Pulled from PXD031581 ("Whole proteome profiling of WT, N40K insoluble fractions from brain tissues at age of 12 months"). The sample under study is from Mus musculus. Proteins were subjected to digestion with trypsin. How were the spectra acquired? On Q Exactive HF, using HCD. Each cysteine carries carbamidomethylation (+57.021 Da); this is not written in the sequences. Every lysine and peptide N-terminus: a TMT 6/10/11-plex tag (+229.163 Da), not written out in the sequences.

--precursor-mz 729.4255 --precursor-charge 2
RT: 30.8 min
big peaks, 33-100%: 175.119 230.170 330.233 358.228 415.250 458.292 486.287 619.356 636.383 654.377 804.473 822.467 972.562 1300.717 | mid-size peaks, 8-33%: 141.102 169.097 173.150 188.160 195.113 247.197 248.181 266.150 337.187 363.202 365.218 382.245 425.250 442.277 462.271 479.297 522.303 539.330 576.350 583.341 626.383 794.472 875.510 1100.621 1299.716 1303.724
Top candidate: QGAPAPAPPPAVR
Probability: 99%
Alternative assignments: n/a
Modifications: only the fixed ones; Theoretical neutral mass: 1456.8353 Da; Intensity explained: 84%; Cleavages seen: 9 of 12; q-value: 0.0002; Taxon: Mus musculus; Stretches of unproven order: P6-A7, P10-V12
Ion assignments:
ion	m/z
y1	175.12
y4	442.28
y5	539.33
y6	636.38
y8	804.47
y9	875.51
y10	972.56
y11^2	522.30
y12	1100.62
b1	358.23
b2	415.25
b3	486.29
b4	583.34
b5	654.38
b7	822.47
y4-17	425.25
y6-17	619.36
a1	330.23
a3	458.29
a5	626.38
a7	794.47
internal AP-28	141.10
internal AP	169.10
internal PP	195.11
internal PAP	266.15
internal APAP	337.19
internal PAPP	363.20
internal PPAV	365.22
internal PPPAV	462.27
whole tag	230.17